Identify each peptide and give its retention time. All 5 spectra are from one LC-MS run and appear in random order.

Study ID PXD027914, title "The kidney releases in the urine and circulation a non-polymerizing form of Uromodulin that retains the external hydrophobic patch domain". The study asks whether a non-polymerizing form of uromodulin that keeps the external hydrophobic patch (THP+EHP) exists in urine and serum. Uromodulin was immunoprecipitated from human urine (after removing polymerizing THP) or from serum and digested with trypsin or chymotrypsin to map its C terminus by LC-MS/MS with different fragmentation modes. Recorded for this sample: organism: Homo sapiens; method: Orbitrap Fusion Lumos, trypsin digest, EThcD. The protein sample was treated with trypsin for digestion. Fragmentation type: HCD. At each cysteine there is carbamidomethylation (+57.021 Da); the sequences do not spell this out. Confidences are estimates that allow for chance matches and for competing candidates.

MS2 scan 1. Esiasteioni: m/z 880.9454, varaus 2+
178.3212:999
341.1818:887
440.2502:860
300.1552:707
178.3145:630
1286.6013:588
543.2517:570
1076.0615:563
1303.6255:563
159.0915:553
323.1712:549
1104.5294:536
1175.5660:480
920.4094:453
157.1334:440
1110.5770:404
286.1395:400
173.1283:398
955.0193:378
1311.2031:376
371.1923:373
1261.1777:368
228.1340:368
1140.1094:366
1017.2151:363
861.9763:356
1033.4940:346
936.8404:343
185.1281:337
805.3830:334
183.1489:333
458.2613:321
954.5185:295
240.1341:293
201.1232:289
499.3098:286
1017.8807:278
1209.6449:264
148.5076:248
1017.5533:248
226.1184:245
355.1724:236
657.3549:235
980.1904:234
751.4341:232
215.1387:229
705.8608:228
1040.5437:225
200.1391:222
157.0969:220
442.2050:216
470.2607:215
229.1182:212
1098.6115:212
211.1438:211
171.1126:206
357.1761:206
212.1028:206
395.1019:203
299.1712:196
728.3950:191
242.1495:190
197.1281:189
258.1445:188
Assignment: (+43.01)-ITTVQAAIDYVTSHQA
Confidence: fairly confident
Competing matches: -
Labelled peaks:
| m/z | ion |
|---|---|
| 157.10 | b1 |
| 240.13 | b2-18 |
| 258.14 | b2 |
| 299.17 | internal VQA |
| 300.16 | internal AID |
| 341.18 | b3-18 |
| 355.17 | y3 |
| 371.19 | internal AAID |
| 440.25 | b4-18 |
| 442.21 | y4 |
| 458.26 | b4 |
| 543.25 | y5 |
| 657.35 | b6 |
| 728.40 | b7 |
| 805.38 | y7 |
| 920.41 | y8 |
| 1033.49 | y9 |
| 1104.53 | y10 |
| 1175.57 | y11 |
| 1286.60 | y12-17 |
| 1303.63 | y12 |
Recorded at 167.0 min

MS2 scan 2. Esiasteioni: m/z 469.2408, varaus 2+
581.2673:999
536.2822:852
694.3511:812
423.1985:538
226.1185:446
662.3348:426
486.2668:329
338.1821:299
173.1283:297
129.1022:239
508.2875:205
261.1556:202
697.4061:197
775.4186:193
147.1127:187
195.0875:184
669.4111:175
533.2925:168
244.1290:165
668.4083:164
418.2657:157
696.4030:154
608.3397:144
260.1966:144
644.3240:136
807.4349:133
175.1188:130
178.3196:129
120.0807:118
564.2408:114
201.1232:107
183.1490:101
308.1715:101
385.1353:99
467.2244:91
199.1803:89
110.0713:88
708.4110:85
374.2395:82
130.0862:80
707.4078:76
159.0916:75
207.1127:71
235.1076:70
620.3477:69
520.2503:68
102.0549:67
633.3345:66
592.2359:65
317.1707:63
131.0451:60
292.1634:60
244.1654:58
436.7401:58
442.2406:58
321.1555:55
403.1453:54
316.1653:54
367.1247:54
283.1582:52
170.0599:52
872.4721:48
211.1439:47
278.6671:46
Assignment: (+43.01)-SLINEYR
Confidence: fairly confident
Competing matches: -
Labelled peaks:
| m/z | ion |
|---|---|
| 102.05 | imm. E |
| 131.05 | b1 |
| 175.12 | y1 |
| 226.12 | b2-18 |
| 244.13 | b2 |
| 321.16 | y2-17 |
| 338.18 | y2 |
| 467.22 | y3 |
| 564.24 | y4-17 |
| 581.27 | y4 |
| 694.35 | y5 |
| 807.43 | y6 |
Recorded at 69.2 min

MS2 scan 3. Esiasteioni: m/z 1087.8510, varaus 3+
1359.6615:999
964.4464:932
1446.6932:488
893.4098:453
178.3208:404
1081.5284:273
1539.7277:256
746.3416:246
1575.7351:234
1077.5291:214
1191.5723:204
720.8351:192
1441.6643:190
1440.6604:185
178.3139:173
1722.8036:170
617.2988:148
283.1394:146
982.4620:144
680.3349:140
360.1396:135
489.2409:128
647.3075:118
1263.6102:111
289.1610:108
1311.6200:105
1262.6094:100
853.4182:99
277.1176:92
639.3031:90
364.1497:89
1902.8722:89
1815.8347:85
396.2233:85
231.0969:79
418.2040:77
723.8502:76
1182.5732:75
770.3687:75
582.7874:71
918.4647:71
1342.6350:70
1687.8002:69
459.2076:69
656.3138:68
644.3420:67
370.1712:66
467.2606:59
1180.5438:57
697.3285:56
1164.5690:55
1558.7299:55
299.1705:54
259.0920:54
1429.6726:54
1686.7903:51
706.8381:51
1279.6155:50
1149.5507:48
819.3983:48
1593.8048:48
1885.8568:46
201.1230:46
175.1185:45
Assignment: YPHLAN(+0.98)GVEVTEEVFESPANIAFEQAENR
Confidence: fairly confident
Competing matches: -
Labelled peaks:
| m/z | ion |
|---|---|
| 175.12 | y1 |
| 201.12 | internal VT |
| 231.10 | internal TE |
| 259.09 | internal EE |
| 277.12 | internal FE |
| 283.14 | internal PAN |
| 289.16 | y2 |
| 299.17 | internal ANI |
| 360.14 | internal TEE |
| 364.15 | internal FES |
| 370.17 | internal SPAN |
| 396.22 | internal PANI |
| 418.20 | y3 |
| 459.21 | internal EVTE |
| 467.26 | internal PANIA |
| 489.24 | y4 |
| 582.79 | b11-18^2 |
| 617.30 | y5 |
| 647.31 | b12-18^2 |
| 656.31 | b12^2 |
| 680.33 | y12^2 |
| 697.33 | b6 |
| 720.84 | b13^2 |
| 723.85 | y13^2 |
| 746.34 | y6 |
| 770.37 | b14^2 |
| 853.42 | b8 |
| 893.41 | y7 |
| 964.45 | y8 |
| 982.46 | b9 |
| 1077.53 | y9 |
| 1081.53 | b10 |
| 1149.55 | b21^2 |
| 1164.57 | b11-18 |
| 1182.57 | b11 |
| 1191.57 | y10 |
| 1262.61 | y11 |
| 1263.61 | y11+i |
| 1311.62 | b12 |
| 1342.64 | y12-17 |
| 1359.66 | y12 |
| 1429.67 | y13-17 |
| 1440.66 | b13 |
| 1441.66 | b13+i |
| 1446.69 | y13 |
| 1539.73 | b14 |
| 1575.74 | y14 |
| 1686.79 | b15 |
| 1687.80 | b15+i |
| 1722.80 | y15 |
| 1815.83 | b16 |
| 1885.86 | b17-17 |
| 1902.87 | b17 |
Recorded at 148.9 min

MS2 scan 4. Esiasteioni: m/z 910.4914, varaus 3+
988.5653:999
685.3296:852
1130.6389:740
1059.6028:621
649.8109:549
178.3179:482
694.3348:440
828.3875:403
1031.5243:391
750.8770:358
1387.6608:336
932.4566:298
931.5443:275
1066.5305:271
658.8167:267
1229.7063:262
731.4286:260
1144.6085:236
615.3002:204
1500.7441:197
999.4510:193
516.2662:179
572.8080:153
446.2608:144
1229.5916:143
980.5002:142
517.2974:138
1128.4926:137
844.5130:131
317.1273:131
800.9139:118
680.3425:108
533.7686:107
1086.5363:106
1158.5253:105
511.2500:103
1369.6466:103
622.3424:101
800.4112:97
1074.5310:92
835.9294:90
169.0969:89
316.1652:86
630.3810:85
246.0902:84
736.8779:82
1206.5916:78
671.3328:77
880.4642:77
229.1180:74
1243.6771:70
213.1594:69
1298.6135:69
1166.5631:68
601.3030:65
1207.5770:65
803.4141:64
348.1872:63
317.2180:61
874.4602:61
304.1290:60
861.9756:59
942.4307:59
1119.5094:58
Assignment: PAFVAGHSLGEYSALVAAGSLTLAEAVK
Confidence: confident
Competing matches: -
Labelled peaks:
| m/z | ion |
|---|---|
| 169.10 | b2 |
| 213.16 | internal LV |
| 316.17 | b3 |
| 317.22 | y3 |
| 446.26 | y4 |
| 517.30 | y5 |
| 533.77 | b11^2 |
| 615.30 | b12^2 |
| 630.38 | y6 |
| 649.81 | b13-18^2 |
| 658.82 | b13^2 |
| 685.33 | b14-18^2 |
| 694.33 | b14^2 |
| 731.43 | y7 |
| 750.88 | b15^2 |
| 800.41 | b16^2 |
| 800.91 | b16^2+i |
| 835.93 | b17^2 |
| 844.51 | y8 |
| 880.46 | b9 |
| 931.54 | y9 |
| 988.57 | y10 |
| 1059.60 | y11 |
| 1066.53 | b11 |
| 1130.64 | y12 |
| 1229.59 | b12 |
| 1229.71 | y13 |
| 1298.61 | b13-18 |
| 1369.65 | b14-18 |
| 1387.66 | b14 |
| 1500.74 | b15 |
Recorded at 156.3 min

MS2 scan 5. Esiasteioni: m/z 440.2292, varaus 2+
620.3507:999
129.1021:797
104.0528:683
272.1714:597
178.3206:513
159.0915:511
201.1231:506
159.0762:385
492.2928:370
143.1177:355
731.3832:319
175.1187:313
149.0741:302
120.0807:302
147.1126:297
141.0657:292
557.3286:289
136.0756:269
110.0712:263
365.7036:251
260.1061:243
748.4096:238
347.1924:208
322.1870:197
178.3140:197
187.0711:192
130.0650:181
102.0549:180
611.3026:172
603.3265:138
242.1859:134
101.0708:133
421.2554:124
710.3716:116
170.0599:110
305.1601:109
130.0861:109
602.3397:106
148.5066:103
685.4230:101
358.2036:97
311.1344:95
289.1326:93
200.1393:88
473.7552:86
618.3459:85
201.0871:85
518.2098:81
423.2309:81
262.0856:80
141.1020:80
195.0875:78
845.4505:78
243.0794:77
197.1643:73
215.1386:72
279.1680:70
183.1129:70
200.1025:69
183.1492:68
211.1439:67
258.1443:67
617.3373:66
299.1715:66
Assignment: MQQAVFR
Confidence: confident
Competing matches: -
Labelled peaks:
| m/z | ion |
|---|---|
| 101.07 | imm. Q |
| 104.05 | imm. M |
| 120.08 | imm. F |
| 175.12 | y1 |
| 243.08 | b2-17 |
| 260.11 | b2 |
| 299.17 | internal QAV |
| 305.16 | y2-17 |
| 322.19 | y2 |
| 421.26 | y3 |
| 492.29 | y4 |
| 603.33 | y5-17 |
| 620.35 | y5 |
| 731.38 | y6-17 |
| 748.41 | y6 |
Recorded at 22.6 min